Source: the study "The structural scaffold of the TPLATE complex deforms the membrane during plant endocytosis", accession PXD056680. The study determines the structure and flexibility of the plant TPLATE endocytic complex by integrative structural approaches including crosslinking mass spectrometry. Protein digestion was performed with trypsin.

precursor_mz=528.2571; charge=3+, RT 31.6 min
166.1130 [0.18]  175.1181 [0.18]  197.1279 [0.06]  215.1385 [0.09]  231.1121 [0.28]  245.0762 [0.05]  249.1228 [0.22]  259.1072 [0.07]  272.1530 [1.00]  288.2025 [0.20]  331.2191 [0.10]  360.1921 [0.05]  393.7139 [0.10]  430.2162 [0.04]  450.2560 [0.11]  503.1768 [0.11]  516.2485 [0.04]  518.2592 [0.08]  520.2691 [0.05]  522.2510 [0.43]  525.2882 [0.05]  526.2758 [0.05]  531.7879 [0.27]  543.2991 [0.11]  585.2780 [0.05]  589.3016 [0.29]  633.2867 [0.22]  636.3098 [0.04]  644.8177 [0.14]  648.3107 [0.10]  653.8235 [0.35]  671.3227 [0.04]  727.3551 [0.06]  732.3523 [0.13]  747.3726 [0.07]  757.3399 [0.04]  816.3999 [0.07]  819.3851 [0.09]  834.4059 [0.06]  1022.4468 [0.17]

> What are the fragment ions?
y4++ (272.15), precursor-H2O+++ (522.25), y10++ (653.82), y9++ (589.30), y8++ (531.79), a2 (249.12), y2++ (166.11), y1 (175.12), b8-H2O (1022.45), y10-H2O++ (644.82), b4-H2O (503.18), y4 (543.30), y7++ (450.26), y2 (331.22), y6++ (393.71), b2-H2O (259.11), y11++ (727.36), y4-H2O (525.29), ED internal (245.08), y4-NH3 (526.28)

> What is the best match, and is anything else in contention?
EFEDYIKDPDRR (0.99)

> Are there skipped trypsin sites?
It contains 2, located after K7 and R11.

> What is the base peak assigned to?
What appears at m/z 272.1530 is y4++, namely the last 4 residues (PDRR), charge 2+.

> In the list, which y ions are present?
y1, y2, y4, y6, y7, y8, y9, y10 and y11.